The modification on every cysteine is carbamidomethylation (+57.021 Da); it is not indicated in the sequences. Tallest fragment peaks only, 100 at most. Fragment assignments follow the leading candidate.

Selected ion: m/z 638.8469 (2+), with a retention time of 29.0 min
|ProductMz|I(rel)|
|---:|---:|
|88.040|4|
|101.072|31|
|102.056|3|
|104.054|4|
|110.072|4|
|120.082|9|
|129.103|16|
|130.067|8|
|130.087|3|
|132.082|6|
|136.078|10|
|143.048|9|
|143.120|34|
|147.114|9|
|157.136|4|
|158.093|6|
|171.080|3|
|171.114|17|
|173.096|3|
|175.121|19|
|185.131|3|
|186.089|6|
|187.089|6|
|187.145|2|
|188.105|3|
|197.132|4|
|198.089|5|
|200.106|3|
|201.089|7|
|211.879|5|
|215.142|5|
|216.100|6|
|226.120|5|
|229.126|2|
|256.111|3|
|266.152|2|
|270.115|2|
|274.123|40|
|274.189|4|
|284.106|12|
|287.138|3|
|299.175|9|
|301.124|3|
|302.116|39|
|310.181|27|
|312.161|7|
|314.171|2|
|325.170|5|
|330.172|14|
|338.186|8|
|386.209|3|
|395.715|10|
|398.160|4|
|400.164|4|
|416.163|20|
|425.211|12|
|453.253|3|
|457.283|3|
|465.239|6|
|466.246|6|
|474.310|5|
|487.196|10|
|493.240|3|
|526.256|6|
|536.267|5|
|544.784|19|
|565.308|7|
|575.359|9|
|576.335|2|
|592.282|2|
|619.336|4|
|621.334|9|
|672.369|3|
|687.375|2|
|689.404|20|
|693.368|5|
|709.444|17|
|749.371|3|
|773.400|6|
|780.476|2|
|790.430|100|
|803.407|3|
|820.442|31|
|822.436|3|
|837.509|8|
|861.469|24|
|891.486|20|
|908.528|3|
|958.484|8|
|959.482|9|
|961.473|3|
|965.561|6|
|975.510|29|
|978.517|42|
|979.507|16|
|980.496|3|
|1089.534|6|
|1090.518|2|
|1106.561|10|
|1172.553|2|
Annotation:
mz,ion
175.121,y1 +R
274.189,y2 +V
474.310,y4 +SI
575.359,y5 +T
689.404,y6 +N
820.442,y7 +M
891.486,y8 +A
978.517,y9 +S
171.114,b2 +GI
299.175,b3 +Q
386.209,b4 +S
158.093,y1-NH3
457.283,y4-NH3
672.369,y6-NH3
544.784,y10-H2O(2+)
143.120,a2
287.138,QSA internal
101.072,imm(Q)
104.054,imm(M)
Putative peptide: GIQSAMNTSIVR
Conf.: almost certain, 99%
Lower-ranked matches: none
Modifications: none; Elemental formula: C52H93N17O18S; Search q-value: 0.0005; Protein: DnaJ homolog subfamily C member 11 (DNAJC11, Q9NVH1); Location: 275-286; Species: Homo sapiens; Cleavage: one end was not made by the enzyme

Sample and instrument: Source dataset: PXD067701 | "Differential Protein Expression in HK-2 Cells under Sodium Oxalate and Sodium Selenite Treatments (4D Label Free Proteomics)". Sample from Homo sapiens. The sample: strain: HK-2; material: cells. Protease used: trypsin. Fragmentation was carried out by HCD, with Q Exactive as the instrument.